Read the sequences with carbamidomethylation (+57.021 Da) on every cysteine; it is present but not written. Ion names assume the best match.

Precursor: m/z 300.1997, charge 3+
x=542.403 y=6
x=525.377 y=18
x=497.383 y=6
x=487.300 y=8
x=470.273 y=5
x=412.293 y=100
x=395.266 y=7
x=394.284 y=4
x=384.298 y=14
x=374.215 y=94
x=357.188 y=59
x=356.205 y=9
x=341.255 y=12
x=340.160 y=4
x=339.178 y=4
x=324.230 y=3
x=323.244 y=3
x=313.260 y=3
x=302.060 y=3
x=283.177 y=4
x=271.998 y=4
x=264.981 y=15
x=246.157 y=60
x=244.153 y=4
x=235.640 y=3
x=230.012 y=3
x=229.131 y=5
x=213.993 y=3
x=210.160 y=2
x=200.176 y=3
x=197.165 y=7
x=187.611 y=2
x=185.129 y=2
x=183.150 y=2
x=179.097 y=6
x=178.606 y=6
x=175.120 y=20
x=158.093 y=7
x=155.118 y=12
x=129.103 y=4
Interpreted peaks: 175.120: y1, 246.157: y2, 374.215: y3, 187.611: y3^2+, 487.300: y4, 244.153: y4^2+, 341.255: b3, 412.293: b4, 525.377: b5, 158.093: y1-NH3, 229.131: y2-NH3, 356.205: y3-H2O, 357.188: y3-NH3, 179.097: y3-NH3^2+, 470.273: y4-NH3, 235.640: y4-NH3^2+, 210.160: b2-H2O, 323.244: b3-H2O, 324.230: b3-NH3, 394.284: b4-H2O, 395.266: b4-NH3, 200.176: a2, 313.260: a3, 384.298: a4, 497.383: a5, 185.129: internal-LA
Match: KVLALQAR
Confidence: confident, 99%
Formula: C40H75N13O10
Calculated mass: 897.5760 Da
Precursor mass error: +1.4 ppm
Intensity explained: 85%
Source protein: SRSF protein kinase 1 (SRPK1, Q96SB4)
Precursor neutral mass: 897.577 Da
Order not shown by the fragments: K1-L3

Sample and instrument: Source organism: Homo sapiens. For digestion, trypsin was used. The method of fragmentation was HCD.